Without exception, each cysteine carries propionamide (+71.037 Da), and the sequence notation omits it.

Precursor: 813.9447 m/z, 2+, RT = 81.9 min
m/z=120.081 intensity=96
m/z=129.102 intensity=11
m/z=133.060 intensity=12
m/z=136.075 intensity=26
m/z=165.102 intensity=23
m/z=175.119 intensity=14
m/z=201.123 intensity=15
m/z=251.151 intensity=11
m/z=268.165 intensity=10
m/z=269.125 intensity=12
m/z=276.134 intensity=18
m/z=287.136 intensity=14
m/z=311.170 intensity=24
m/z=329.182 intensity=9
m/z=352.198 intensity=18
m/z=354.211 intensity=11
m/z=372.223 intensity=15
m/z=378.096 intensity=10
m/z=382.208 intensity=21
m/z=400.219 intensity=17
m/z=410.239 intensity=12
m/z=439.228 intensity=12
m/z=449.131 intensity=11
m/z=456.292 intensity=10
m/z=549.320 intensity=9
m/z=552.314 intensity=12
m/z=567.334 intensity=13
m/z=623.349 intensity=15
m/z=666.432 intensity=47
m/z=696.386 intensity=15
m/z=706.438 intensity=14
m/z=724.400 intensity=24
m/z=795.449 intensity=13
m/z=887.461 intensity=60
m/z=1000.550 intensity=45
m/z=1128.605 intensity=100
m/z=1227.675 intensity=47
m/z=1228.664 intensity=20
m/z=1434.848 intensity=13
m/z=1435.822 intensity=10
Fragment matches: [(175.119, "y1 +R"), (439.228, "y3 +TY"), (552.314, "y4 +L"), (623.349, "y5 +A"), (724.400, "y6 +T"), (887.461, "y7 +Y"), (1000.550, "y8 +L"), (1128.605, "y9 +Q"), (1227.675, "y10 +V"), (287.136, "b4"), (400.219, "b5 +L"), (269.125, "b4-18"), (382.208, "b5-18"), (372.223, "a5"), (201.123, "internal SL"), (329.182, "internal GASL"), (136.075, "imm(Y)")]
What it could be:
- AGASLVQLYTALTYR [confident]
Modifications: none | Calculated monoisotopic mass: 1625.8777 Da | Precursor mass error: -1.8 ppm | Explained intensity: 52% | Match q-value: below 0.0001 | Protein: Dihydroorotate dehydrogenase (quinone), mitochondrial (DHODH, Q5E9W3) | Residues: 347-361 | Neutral mass: 1625.875 Da

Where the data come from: Organism(s): Bos taurus. Experimental condition: strain: German Holstein; material: kidney cortex and medulla; medium: total mixed ration, 15% crude protein. Proteolysis was carried out with trypsin. Tandem mass spectra were obtained on Q Exactive HF.